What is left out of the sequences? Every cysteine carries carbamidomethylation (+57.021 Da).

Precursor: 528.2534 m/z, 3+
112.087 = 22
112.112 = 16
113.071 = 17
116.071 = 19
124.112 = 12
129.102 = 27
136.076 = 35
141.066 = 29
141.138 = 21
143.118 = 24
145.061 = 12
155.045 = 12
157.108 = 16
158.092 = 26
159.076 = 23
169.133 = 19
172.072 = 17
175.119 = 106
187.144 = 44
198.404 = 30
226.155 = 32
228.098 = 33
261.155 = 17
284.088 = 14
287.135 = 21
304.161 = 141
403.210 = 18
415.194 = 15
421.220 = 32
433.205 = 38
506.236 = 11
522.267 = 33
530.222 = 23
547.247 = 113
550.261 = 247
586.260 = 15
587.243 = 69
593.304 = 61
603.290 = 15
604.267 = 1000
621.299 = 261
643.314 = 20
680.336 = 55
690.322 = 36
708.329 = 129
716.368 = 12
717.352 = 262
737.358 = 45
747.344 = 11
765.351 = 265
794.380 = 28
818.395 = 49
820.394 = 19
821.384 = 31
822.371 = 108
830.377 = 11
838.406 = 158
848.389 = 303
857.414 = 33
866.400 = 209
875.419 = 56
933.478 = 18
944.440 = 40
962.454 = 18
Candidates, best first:
1. RYTEASGTLGNEER, 0.99
Mods: none | Chemical formula: C64H103N21O26 | Matched intensity: 87% | Backbone bonds with an ion: 11 of 13 | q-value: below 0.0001 | Source protein: 14-3-3 protein, putative (G4LUI7) | Location: 39-52 | Protein's organism: Schistosoma mansoni | Measured neutral mass: 1581.738 Da | Order not fixed by the main ion series: R1-T3
Peak assignments:
m/z 112.087: imm. R-NH3
m/z 136.076: imm. Y
m/z 141.066: internal AS-H2O
m/z 145.061: internal SG
m/z 157.108: y1-H2O
m/z 158.092: y1-NH3
m/z 159.076: internal AS
m/z 172.072: internal GN
m/z 175.119: y1
m/z 287.135: y2-NH3
m/z 304.161: y2
m/z 403.210: b3-H2O
m/z 415.194: y3-H2O
m/z 421.220: b3
m/z 433.205: y3
m/z 522.267: a4
m/z 530.222: y4-NH3
m/z 547.247: y4
m/z 550.261: b4
m/z 586.260: y5-H2O
m/z 587.243: y5-NH3
m/z 593.304: a5
m/z 603.290: b5-H2O
m/z 604.267: y5
m/z 621.299: b5
m/z 680.336: a6
m/z 690.322: b6-H2O
m/z 708.329: b6
m/z 717.352: y6
m/z 737.358: a7
m/z 747.344: b7-H2O
m/z 765.351: b7
m/z 818.395: y7
m/z 838.406: a8
m/z 848.389: b8-H2O
m/z 857.414: y8-H2O
m/z 866.400: b8
m/z 875.419: y8
m/z 944.440: y9-H2O
m/z 962.454: y9

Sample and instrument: Organism(s): Schistosoma mansoni. Experimental condition: material: esophageal fragment; time: adult, 45 days after mouse infection. Cleavage enzyme: trypsin.